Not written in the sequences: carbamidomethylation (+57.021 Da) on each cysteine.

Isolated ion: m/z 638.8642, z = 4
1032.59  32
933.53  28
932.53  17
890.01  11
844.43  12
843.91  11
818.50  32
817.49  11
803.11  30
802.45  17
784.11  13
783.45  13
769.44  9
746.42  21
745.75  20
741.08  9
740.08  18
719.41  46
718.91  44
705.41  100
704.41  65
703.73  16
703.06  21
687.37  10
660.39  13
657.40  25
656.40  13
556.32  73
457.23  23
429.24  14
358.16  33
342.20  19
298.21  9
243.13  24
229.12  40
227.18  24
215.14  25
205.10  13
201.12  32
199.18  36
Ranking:
1. FGLQEQATLKPLDPVLCTLRPR: very likely
Molecular formula: C114H190N32O32S | Matched intensity: 25% | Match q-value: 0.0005 | Species: Mus musculus | Order not shown by the fragments: F1-G2, E5-A7, T8-K10, P11-D13, P14-L16, C17-R22
Assigned peaks:
1032.59  32 (none)
933.53  28 (none)
932.53  17 (none)
890.01  11 (y15++)
844.43  12 (none)
843.91  11 (none)
818.50  32 (none)
817.49  11 (none)
803.11  30 (none)
802.45  17 (y6)
784.11  13 (none)
783.45  13 (y20+++)
769.44  9 (none)
746.42  21 (none)
745.75  20 (y19+++)
741.08  9 (none)
740.08  18 (none)
719.41  46 (y12++ isotope)
718.91  44 (y12++)
705.41  100 (none)
704.41  65 (none)
703.73  16 (none)
703.06  21 (y18+++)
687.37  10 (none)
660.39  13 (none)
657.40  25 (none)
656.40  13 (none)
556.32  73 (y9++)
457.23  23 (none)
429.24  14 (none)
358.16  33 (none)
342.20  19 (none)
298.21  9 (none)
243.13  24 (none)
229.12  40 (none)
227.18  24 (none)
215.14  25 (none)
205.10  13 (b2)
201.12  32 (none)
199.18  36 (none)

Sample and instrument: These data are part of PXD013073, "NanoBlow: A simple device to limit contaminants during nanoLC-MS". Sample from Mus musculus. The study tests a simple gas-curtain device (NanoBlow) that keeps contaminant ions out of the mass spectrometer inlet during nanoLC-MS. A mouse brain tryptic digest was injected repeatedly at two peptide loads to follow contaminant build-up and peptide identifications over many injections. Experimental condition: material: brain tryptic digest; dose: 100 ng peptide injected. Digestion of the proteins employed trypsin. MS instrument: Q Exactive | fragmentation: HCD.